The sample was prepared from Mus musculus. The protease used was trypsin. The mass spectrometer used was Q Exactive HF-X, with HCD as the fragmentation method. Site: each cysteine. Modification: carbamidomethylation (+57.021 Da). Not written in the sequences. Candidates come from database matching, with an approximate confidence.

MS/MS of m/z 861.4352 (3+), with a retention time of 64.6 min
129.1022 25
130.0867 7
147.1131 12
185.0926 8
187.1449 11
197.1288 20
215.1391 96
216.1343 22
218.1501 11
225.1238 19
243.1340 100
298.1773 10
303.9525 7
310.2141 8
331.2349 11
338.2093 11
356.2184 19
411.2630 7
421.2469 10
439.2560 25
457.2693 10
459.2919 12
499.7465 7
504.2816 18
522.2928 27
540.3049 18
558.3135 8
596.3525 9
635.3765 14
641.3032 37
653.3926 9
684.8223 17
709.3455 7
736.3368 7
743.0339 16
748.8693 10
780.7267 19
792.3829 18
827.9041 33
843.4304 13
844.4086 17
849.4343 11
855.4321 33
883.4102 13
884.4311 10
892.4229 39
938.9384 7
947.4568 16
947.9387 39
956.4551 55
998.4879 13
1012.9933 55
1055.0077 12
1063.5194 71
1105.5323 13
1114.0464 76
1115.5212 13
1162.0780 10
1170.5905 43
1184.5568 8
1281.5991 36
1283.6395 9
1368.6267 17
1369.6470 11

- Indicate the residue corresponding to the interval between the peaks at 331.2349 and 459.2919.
  The gap comes to 128.0570. The residue that fits is glutamine (Q), residue mass 128.0586.

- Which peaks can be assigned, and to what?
  y(1)-H2O+ = 129.10, y(1)-NH3+ = 130.09, y(1)+ = 147.11, SP internal = 185.09, a(2)+ = 215.14, SK internal = 216.13, y(2)+ = 218.15, b(2)-H2O+ = 225.12, b(2)+ = 243.13, y(3)+ = 331.23, b(3)-H2O+ = 338.21, b(3)+ = 356.22, b(4)-H2O+ = 439.26, b(4)+ = 457.27, y(4)+ = 459.29, y(8)++ = 499.75, b(5)-H2O+ = 540.30, b(5)+ = 558.31, y(5)+ = 596.35, y(11)++ = 641.30, b(6)-H2O+ = 653.39, y(12)++ = 684.82, y(20)+++ = 743.03, y(13)++ = 748.87, y(21)+++ = 780.73, y(14)++ = 792.38, y(15)++ = 827.90, prec-H2O+++ = 855.43, y(16)-H2O++ = 883.41, y(7)+ = 884.43, y(16)++ = 892.42, y(17)-H2O++ = 947.46, y(17)-NH3++ = 947.94, y(17)++ = 956.46, y(8)+ = 998.49, y(18)++ = 1012.99, y(19)-NH3++ = 1055.01, y(19)++ = 1063.52, y(20)-NH3++ = 1105.53, y(20)++ = 1114.05, y(21)-NH3++ = 1162.08, y(21)++ = 1170.59, y(10)+ = 1184.56, y(11)+ = 1281.60, y(12)+ = 1368.63

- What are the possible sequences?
    ELLTTLQEASKSPGENCQHQLAK (prob. 99%)